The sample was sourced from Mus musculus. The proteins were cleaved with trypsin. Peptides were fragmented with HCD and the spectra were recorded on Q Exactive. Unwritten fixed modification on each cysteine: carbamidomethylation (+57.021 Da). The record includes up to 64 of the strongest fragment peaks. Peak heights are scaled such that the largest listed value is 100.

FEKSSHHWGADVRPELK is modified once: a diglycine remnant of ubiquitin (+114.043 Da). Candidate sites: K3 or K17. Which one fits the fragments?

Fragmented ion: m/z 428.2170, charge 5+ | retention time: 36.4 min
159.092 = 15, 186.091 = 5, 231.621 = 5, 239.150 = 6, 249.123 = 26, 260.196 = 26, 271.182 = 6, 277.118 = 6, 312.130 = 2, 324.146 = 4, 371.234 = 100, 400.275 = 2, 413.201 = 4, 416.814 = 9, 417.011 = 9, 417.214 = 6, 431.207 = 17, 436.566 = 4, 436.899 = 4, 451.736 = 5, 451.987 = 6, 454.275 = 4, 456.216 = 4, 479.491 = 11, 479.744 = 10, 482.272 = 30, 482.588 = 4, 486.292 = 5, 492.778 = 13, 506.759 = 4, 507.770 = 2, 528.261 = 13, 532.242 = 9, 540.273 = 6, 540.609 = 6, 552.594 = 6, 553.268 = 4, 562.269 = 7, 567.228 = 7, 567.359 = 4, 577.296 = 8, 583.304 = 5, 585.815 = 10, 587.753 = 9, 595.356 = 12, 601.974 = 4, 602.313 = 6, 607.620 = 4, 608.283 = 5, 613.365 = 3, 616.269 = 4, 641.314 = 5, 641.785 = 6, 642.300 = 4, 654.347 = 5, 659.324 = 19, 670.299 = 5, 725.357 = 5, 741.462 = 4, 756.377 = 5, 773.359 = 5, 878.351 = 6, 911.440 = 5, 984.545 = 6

With the modification at K3, the peptide reads FEK(+114.04)SSHHWGADVRPELK. Supporting ion data: y2 at 260.196, y6^2 at 371.234 and y9^2 at 492.778. Fit: K3, not K17.

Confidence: 0.99
Assigned peaks: 159.092 is immonium W, 249.123 is a2, 260.196 is y2, 277.118 is b2, 312.130 is int(SSH), 324.146 is int(HW), 371.234 is y6^2, 436.566 is y11^3, 436.899 is y11^3 13C, 482.272 is int(VRPE), 486.292 is y4, 492.778 is y9^2, 540.273 is y14^3, 540.609 is y14^3 13C, 585.815 is y10^2, 654.347 is y11^2, 741.462 is y6, 984.545 is y9